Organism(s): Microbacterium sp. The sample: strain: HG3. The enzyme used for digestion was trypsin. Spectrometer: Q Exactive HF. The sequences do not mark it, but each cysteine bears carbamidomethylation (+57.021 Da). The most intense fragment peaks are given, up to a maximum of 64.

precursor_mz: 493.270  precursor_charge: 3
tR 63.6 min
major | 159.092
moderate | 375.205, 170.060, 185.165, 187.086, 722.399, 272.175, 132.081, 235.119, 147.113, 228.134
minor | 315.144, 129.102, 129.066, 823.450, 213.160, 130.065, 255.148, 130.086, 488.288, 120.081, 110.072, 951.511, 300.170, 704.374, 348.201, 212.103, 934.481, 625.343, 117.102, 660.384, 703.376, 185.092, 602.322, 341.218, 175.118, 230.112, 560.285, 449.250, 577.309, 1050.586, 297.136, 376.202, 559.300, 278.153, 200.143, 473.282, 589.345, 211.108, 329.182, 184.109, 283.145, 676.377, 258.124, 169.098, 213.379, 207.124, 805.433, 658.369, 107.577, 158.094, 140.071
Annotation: 147.113 = y1 +K, 278.153 = y2 +M, 375.205 = y3 +P, 488.288 = y4 +L, 625.343 = y5 +H, 722.399 = y6 +P, 823.450 = y7 +T, 951.511 = y8 +Q, 1050.586 = y9 +V, 129.066 = b2 +GA, 315.144 = b3 +W, 129.102 = y1-H2O, 130.086 = y1-NH3, 805.433 = y7-H2O, 934.481 = y8-NH3, 297.136 = b3-H2O, 185.165 = internal LV-CO, 212.103 = internal QT-H2O, 213.160 = internal LV, 228.134 = internal VQ, 230.112 = internal QT, 258.124 = internal AW, 272.175 = internal WL-CO, 300.170 = internal WL, 329.182 = internal VQT, 341.218 = internal LVQ, 348.201 = internal PHL, 449.250 = internal TPHL, 110.072 = Imm-H, 159.092 = Imm-W
Top hit: GAWLVQTPHLPMK, likely; else GAWIVQTPHLPMK, long shot
These differ only by I and L, which have the same mass.
Observed mass: 1476.788 Da
Likely co-fragmented peptide: HPALVAALTEQLGR (3+, m/z 492.62): 175.118 = y1, 235.119 = b2, 473.282 = y4, 589.345 = b6, 602.322 = y5, 660.384 = b7, 703.376 = y6